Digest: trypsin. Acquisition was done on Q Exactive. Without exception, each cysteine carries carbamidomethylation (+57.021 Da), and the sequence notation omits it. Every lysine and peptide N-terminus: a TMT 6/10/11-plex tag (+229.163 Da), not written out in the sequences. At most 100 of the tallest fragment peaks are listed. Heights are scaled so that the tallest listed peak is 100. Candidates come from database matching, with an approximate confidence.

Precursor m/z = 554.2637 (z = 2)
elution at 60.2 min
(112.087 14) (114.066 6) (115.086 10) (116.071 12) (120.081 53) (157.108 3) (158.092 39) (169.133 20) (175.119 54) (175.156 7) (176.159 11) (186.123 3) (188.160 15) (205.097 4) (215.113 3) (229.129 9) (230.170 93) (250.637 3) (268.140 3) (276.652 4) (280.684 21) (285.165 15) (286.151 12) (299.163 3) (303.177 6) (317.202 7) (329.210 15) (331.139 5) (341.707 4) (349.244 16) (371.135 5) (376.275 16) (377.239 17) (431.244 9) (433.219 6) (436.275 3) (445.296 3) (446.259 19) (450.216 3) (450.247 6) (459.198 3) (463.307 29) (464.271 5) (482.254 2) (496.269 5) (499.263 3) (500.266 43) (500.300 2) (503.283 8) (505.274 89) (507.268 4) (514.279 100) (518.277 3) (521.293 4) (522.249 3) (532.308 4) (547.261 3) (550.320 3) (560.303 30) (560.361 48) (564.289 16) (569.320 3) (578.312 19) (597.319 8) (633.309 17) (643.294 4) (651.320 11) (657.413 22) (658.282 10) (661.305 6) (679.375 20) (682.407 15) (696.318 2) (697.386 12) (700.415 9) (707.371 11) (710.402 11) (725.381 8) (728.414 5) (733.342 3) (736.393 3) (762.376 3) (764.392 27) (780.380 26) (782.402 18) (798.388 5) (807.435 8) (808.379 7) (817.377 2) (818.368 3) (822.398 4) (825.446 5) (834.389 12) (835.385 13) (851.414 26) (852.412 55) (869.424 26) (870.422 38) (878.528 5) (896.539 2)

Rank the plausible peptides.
{"FS[Phospho]GGFGAR": 0.99}

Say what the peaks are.
230.17 whole tag, 505.27 parent-98(2+), 175.12 y1, 120.08 imm(F), 158.09 y1-17, 560.30 b4-98, 764.39 b6-98, 446.26 b2-98, 377.24 b1, 633.31 y7-98, 349.24 a1, 564.29 y6, 285.17 y3-18, 112.09 imm(R-17), 286.15 y3-17, 707.37 b5-98, 658.28 b4, 229.13 y2-17, 503.28 b3-98, 433.22 y4-17, 450.25 y4, 303.18 y3, 507.27 y5, 547.26 y6-17, 157.11 y1-18

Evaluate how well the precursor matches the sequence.
A theoretical m/z of 554.2629 puts the error at +1.4 ppm.

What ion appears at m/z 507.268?
Identity of m/z 507.268: y5 - the last 5 residues (GFGAR), charge 1+.